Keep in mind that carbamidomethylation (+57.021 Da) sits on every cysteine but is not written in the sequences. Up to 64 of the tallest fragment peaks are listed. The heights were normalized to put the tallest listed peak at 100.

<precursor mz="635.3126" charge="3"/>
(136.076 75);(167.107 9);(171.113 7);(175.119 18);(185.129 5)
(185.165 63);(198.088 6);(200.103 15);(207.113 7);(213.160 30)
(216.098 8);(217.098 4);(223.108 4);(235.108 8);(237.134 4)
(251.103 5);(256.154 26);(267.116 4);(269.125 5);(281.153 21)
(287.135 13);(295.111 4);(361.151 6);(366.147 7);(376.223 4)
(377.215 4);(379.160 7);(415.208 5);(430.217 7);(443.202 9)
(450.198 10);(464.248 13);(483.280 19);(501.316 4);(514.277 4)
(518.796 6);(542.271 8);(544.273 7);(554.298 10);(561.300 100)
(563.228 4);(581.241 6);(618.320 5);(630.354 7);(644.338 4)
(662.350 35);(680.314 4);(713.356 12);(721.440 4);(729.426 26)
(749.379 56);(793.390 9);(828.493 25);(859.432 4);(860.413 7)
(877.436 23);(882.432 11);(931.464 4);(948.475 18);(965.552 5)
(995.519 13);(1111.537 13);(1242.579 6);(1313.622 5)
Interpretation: VIYSQAMYAQSTPSTTR
Reliability: 99%
Not ruled out: n/a
PTMs: none
Formula: C82H130N22O28S
Calculated mass: 1902.9146 Da
Mass error: +0.7 ppm
Explained intensity: 72%
Backbone bonds with an ion: 13 of 16
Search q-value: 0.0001
Source protein: TIGR04551 family protein (MXAN_5931, Q1CZV5)
Species: Myxococcus xanthus
Measured neutral mass: 1902.916 Da
Residues the ladder does not order: V1-I2, S4-Q5
Identified fragments:
  175.119 y1
  377.215 y3
  464.248 y4
  561.300 y5
  281.153 y5++
  749.379 y7
  877.436 y8
  948.475 y9
  1111.537 y10
  1313.622 y12
  213.160 b2
  376.223 b3
  662.350 b6
  793.390 b7
  1242.579 b11
  544.273 y5-NH3
  859.432 y8-H2O
  860.413 y8-NH3
  430.217 y8-H2O++
  644.338 b6-H2O
  185.165 a2
  198.088 int SQ-H2O
  200.103 int QA
  207.113 int YA-CO
  216.098 int SQ
  223.108 int YS-CO
  235.108 int YA
  251.103 int YS
  267.116 int MY-CO
  269.125 int SQA-H2O
  287.135 int SQA
  295.111 int MY
  361.151 int YSQ-H2O
  366.147 int AMY
  379.160 int YSQ
  450.198 int YSQA
  136.076 immonium Y

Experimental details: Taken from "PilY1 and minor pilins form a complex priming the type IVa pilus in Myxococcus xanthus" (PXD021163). The sample comes from Myxococcus xanthus DK 1622. Sample details: strain: DK1622 derivative. The proteins had been digested by trypsin. Spectra were acquired on Q Exactive.